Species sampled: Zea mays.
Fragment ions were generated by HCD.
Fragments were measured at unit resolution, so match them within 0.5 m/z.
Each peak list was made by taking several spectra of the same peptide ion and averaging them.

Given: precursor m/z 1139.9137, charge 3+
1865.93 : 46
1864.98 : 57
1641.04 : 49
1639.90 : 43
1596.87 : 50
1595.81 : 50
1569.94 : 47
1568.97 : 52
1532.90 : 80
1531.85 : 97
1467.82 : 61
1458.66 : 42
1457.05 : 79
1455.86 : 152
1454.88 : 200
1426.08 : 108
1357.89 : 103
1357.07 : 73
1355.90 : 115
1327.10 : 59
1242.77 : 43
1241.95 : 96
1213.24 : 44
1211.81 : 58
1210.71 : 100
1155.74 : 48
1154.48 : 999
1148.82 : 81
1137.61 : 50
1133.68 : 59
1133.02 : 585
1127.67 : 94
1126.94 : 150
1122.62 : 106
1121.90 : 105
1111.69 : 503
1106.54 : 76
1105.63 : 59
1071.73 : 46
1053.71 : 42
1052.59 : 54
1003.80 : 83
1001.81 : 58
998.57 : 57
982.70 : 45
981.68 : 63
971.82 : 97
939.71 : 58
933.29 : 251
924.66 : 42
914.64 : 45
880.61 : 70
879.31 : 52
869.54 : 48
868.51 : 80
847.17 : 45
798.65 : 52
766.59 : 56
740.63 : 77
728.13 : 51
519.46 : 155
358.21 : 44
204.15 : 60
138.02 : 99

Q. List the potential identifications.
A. {"AAM(+15.99)NTGM(+15.99)GGLGGRPIHPQANPFGTALQGAGPGLIR": "99%"}

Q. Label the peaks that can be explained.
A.
m/z 740.63: y8
m/z 868.51: y9
m/z 981.68: y10
m/z 1052.59: y11
m/z 1210.71: y13
m/z 1357.89: y14
m/z 1454.88: y15
m/z 728.13: y15^2
m/z 1568.97: y16
m/z 1639.90: y17
m/z 1864.98: y19
m/z 933.29: y19^2
m/z 1001.81: y20^2
m/z 1106.54: y22^2
m/z 1213.24: y24^2
m/z 1241.95: y25^2
m/z 971.82: y30^3
m/z 1133.02: b23^2
m/z 869.54: y9+i
m/z 1053.71: y11+i
m/z 1211.81: y13+i
m/z 1455.86: y15+i
m/z 1569.94: y16+i
m/z 1641.04: y17+i
m/z 1865.93: y19+i